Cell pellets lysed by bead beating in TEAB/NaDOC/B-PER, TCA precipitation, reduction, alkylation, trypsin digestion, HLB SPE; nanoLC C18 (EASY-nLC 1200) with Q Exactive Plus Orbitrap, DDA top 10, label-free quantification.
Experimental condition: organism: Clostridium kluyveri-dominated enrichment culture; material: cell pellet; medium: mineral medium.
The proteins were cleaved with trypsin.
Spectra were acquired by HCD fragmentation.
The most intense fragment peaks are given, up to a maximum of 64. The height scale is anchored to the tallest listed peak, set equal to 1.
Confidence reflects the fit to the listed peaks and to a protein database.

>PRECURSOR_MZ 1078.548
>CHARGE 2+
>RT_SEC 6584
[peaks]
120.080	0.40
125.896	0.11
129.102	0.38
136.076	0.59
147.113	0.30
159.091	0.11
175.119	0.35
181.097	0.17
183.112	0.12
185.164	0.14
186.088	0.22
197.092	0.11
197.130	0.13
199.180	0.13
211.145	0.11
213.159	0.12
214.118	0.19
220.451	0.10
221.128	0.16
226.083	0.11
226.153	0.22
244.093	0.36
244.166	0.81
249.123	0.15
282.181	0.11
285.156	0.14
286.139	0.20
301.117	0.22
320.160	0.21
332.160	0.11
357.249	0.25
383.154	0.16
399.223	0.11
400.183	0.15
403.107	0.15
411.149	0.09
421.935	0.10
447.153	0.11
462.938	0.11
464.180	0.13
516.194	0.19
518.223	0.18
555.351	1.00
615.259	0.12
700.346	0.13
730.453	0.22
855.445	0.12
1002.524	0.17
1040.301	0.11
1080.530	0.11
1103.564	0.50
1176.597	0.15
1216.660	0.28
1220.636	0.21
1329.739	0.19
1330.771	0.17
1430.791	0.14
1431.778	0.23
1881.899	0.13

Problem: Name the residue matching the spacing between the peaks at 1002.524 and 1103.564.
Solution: That is a gap of 101.040, so it matches threonine (T) (residue mass 101.048).

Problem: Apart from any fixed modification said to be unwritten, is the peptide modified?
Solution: The answer is no.

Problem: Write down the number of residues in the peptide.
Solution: The peptide has 19 residues.

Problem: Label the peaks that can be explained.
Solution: 120.080 imm. F | 129.102 y1-H2O | 136.076 imm. Y | 147.113 y1 | 186.088 int NA | 197.092 b2-NH3 | 211.145 int LP | 214.118 b2 | 221.128 int TF-CO | 226.083 int NE-H2O | 226.153 y2-H2O | 244.093 int NE | 244.166 y2 | 249.123 int TF | 357.249 y3 | 383.154 b4-NH3 | 400.183 b4 | 464.180 int NEGY | 555.351 y5 | 855.445 y8 | 1002.524 y9 | 1103.564 y10 | 1216.660 y11 | 1329.739 y12 | 1430.791 y13

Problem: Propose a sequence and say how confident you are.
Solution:
#1 VNEGYYTLITFNADPTLPK (0.99)

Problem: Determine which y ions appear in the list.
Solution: y1, y2, y3, y5, y8, y9, y10, y11, y12 and y13.

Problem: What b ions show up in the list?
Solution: b2 and b4.